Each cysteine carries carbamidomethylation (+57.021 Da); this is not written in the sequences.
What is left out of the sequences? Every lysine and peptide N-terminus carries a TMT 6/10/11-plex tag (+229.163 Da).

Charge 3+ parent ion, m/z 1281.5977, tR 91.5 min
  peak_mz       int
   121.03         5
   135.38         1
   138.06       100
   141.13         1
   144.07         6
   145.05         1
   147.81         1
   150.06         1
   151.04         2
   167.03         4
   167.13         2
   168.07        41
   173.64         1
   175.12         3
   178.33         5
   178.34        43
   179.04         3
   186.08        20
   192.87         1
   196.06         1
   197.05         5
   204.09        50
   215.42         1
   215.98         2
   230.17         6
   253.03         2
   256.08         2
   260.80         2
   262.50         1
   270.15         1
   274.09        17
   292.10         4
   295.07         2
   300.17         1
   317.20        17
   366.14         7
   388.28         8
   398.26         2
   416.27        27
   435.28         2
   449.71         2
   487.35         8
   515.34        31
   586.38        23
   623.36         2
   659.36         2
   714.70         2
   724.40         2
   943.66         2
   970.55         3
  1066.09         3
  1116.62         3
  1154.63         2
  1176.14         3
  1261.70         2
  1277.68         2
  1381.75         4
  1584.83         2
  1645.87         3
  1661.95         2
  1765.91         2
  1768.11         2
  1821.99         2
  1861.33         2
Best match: SVVAPATDGGLNLTSTFLR, glycosylated (about 1695 Da of glycan, composition uncertain)
Posterior probability: 0.90
Neutral mass: 3841.771 Da
Fragment ions:
ion	m/z
y1	175.12
y3	435.28
y5	623.36
y6	724.40
b1	317.20
b2	416.27
b3	515.34
b4	586.38
b8	970.55
b2-H2O	398.26
a2	388.28
a3	487.35
HexNAc fragment	138.06
HexNAc fragment	144.07
HexNAc-2H2O	168.07
HexNAc-H2O	186.08
HexNAc	204.09
NeuAc-H2O	274.09
NeuAc	292.10
HexHexNAc	366.14
Y1²⁺	1176.14
Y2²⁺	1277.68
int. PAT	270.15
cleaved tag	230.17

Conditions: Species listed for the study: Homo sapiens and Rattus norvegicus. Tissue lysed in 8 M urea Tris buffer with protease and phosphatase inhibitors, trypsin digested overnight, TMT labelled and pooled; analysed on Orbitrap Fusion Lumos. Enzymatic digestion was performed using trypsin. Which instrument and fragmentation? Orbitrap Fusion Lumos and HCD.